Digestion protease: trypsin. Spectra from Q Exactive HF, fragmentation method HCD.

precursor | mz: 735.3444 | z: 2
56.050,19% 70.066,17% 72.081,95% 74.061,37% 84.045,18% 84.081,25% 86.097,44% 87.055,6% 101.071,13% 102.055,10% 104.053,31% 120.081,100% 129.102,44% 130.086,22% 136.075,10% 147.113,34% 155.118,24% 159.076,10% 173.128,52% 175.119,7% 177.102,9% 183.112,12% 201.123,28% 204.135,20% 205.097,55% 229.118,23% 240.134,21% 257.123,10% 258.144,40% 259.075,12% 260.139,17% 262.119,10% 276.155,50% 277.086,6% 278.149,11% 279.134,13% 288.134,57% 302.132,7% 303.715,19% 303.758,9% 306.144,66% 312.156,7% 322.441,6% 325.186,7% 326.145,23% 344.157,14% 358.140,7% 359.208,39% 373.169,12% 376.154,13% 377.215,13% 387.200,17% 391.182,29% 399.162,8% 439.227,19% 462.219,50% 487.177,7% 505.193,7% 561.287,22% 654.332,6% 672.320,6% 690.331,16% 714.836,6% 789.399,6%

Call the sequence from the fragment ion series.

Precursor m/z = 735.3444, charge = 2+, neutral mass = 1468.674 Da.

From a start of water plus a proton (19.018), the y ions read from the C-terminal end:
y1 147.113: +128.095 = K
y2 276.155: +129.042 = E
y3 391.182: +115.027 = D
y4 462.219: +71.037 = A
y5 561.287: +99.068 = V
y6 690.331: +129.044 = E
y7 789.399: +99.068 = V
From the end of the y ladder to the whole peptide (MH+): 680.28 = residues not identified by this step

Reading from the N-terminal end, the b series starts at a proton (1.007):
b2 205.097: +204.090 = possibly F + G (order not shown)
b3 306.144: +101.047 = T

b 306.144 plus y 789.399 differs from the neutral mass plus two protons by 375.15 = residues not identified by this step

Together the steps give (204.090 Da)T(375.15 Da)VEVADEK, with each open stretch written as its mass.

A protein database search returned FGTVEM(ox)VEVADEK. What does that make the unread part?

Gap 204.090 -> FG (204.090)
Gap 375.15 -> VEM(ox) (375.146)
The whole peptide comes to 1468.676 Da, against 1468.674 measured.

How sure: secure, 99%
Peak assignments: 72.081 immonium V, 74.061 immonium T, 84.045 immonium E-H2O, 84.081 immonium K-NH3, 102.055 immonium E, 104.053 immonium M, 120.081 immonium F, 129.102 y1-H2O+, 130.086 y1-NH3+, 147.113 y1+, 159.076 internal-GT, 173.128 internal-TV-CO, 177.102 a2+, 183.112 internal-TV-H2O, 201.123 internal-TV, 205.097 b2+, 229.118 internal-VE, 258.144 y2-H2O+, 259.075 internal-EM(ox)-H2O, 276.155 y2+, 277.086 internal-EM(ox), 278.149 a3+, 288.134 b3-H2O+, 306.144 b3+, 358.140 internal-VEM(ox)-H2O, 373.169 y3-H2O+, 376.154 internal-VEM(ox), 387.200 b4-H2O+, 391.182 y3+, 462.219 y4+, 505.193 internal-EM(ox)VE, 561.287 y5+, 672.320 y6-H2O+, 690.331 y6+, 789.399 y7+